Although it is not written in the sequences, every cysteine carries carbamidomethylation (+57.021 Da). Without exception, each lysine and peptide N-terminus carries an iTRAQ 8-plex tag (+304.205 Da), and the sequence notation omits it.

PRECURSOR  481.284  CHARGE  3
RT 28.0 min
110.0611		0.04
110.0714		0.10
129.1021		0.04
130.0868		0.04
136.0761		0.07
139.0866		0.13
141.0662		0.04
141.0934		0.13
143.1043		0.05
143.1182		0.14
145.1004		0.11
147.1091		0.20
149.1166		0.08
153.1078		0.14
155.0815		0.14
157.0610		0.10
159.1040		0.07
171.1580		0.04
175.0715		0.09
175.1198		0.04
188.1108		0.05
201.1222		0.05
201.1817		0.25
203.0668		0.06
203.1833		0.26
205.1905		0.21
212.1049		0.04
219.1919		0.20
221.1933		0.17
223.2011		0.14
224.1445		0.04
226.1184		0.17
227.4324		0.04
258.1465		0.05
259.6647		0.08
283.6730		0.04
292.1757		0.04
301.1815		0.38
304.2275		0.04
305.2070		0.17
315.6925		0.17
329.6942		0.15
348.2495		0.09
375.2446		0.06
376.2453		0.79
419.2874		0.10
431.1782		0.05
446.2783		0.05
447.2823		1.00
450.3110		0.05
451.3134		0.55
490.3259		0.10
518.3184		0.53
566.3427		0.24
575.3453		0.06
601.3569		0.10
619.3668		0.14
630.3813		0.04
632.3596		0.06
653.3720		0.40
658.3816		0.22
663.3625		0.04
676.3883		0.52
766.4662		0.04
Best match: AAATGLSDK
Reliability: 99%
PTMs: only the fixed ones; Elemental formula: C48[13C]14H108N16[15N]2O20; Calculated mass: 1440.8398 Da; Matched intensity: 50%; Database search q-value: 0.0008; Observed mass: 1440.830 Da; Residues whose order the peaks leave open: none
Identified fragments:
b2: 447.2823
b1: 376.2453
y1: 451.3134
b3: 518.3184
b5: 676.3883
y3: 653.3720
y2: 566.3427
b5-H2O: 658.3816
b4: 619.3668
a3: 490.3259
a2: 419.2874
b4-H2O: 601.3569
a1: 348.2495
int LS: 201.1222
y2(2+): 283.6730

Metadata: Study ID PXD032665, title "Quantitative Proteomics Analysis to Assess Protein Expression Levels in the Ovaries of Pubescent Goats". Sample species: Capra hircus. Sample conditions: strain: Anhui white goat; material: ovary; itraq mix: prepubertal and pubertal ovaries. Protein cleavage by trypsin. Acquired on Q Exactive HF.